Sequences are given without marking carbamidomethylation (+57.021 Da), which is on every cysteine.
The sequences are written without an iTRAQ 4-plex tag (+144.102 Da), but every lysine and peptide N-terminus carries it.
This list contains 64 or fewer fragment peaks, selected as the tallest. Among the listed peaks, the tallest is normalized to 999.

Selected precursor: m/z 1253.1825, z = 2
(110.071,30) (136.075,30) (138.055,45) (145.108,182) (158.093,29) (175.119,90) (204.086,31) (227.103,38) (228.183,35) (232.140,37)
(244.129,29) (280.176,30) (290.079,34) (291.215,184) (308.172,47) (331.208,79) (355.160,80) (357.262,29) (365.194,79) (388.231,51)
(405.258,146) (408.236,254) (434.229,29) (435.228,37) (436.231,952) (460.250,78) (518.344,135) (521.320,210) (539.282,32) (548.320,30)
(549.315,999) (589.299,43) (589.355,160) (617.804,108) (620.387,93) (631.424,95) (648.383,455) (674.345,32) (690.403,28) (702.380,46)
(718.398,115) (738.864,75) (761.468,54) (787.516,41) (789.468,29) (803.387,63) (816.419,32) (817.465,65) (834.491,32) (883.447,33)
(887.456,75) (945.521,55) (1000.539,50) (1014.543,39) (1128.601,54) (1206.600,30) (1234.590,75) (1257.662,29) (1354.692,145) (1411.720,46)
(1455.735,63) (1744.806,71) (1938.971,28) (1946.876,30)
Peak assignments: {"y1": 291.215, "y2": 405.258, "y3": 518.344, "y4": 631.424, "y6": 787.516, "b3": 589.355, "b4": 718.398, "b5": 817.465, "b6": 945.521, "b8": 1234.590, "b9^2+": 674.345, "b10^2+": 738.864, "b11^2+": 803.387, "y2-NH3": 388.231, "a4": 690.403, "a5": 789.468, "a8": 1206.600, "tag ion": 145.108}
Best candidate: KGDEVQCEIEELGVIINK (secure, 99%)
Modifications: only the fixed ones
Chemical formula: C100[13C]9H185N26[15N]3O35S
Intensity explained: 24%
Bonds covered: 13 of 17
Protein's organism: Mus musculus
Observed mass: 2504.350 Da
Residues the ladder does not order: K1-D3, C7-E8, G13-V14

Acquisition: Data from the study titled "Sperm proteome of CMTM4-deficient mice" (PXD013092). Organism: Mus musculus. Recorded for this sample: material: sperm; itraq mix: Cmtm4 knockout and wild type. Digestion was done with trypsin. Mass spectrometer used: Q Exactive.